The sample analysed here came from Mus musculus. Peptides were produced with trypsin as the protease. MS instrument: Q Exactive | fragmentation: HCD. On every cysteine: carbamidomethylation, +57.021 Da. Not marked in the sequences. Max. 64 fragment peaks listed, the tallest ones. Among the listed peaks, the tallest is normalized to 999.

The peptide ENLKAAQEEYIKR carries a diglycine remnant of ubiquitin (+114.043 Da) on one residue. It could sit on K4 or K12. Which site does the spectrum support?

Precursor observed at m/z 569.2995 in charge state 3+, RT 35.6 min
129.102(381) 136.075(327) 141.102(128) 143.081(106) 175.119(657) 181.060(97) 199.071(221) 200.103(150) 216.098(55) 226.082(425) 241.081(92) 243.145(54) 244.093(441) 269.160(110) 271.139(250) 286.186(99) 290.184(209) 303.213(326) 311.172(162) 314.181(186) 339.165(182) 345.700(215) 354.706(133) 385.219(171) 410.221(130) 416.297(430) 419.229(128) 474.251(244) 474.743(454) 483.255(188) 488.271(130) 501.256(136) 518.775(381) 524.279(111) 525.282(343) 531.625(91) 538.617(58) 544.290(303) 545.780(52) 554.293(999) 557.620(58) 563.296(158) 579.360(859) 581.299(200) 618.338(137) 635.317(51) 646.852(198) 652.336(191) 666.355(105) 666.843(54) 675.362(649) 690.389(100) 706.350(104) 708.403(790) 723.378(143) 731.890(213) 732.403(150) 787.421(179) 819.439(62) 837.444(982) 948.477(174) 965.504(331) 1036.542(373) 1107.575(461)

The peptide is ENLK[GG]AAQEEYIKR, with the modification on K4. The evidence from y(9)++ at 554.293, y(4) at 579.360 and y(6) at 837.444 fits K4 and not K12.

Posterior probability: 99%
Peak labels:
175.119: y(1) +R
303.213: y(2) +K
416.297: y(3) +I
579.360: y(4) +Y
290.184: y(4)++
708.403: y(5) +E
354.706: y(5)++
837.444: y(6) +E
419.229: y(6)++
965.504: y(7) +Q
483.255: y(7)++
1036.542: y(8) +A
518.775: y(8)++
1107.575: y(9) +A
554.293: y(9)++
675.362: y(10)++ +K[GG]
488.271: y(11)+++ +L
244.093: b(2) +EN
286.186: y(2)-NH3
690.389: y(5)-H2O
345.700: y(5)-H2O++
819.439: y(6)-H2O
410.221: y(6)-H2O++
948.477: y(7)-NH3
474.251: y(7)-H2O++
474.743: y(7)-NH3++
545.780: y(9)-NH3++
666.355: y(10)-H2O++
666.843: y(10)-NH3++
226.082: b(2)-H2O
339.165: b(3)-H2O
581.299: b(4)-H2O
652.336: b(5)-H2O
723.378: b(6)-H2O
216.098: a(2)
563.296: prec-H2O+++
143.081: internal-AA
200.103: internal-AQ
271.139: internal-AAQ
314.181: internal-K[GG]A
385.219: internal-K[GG]AA
136.075: immonium Y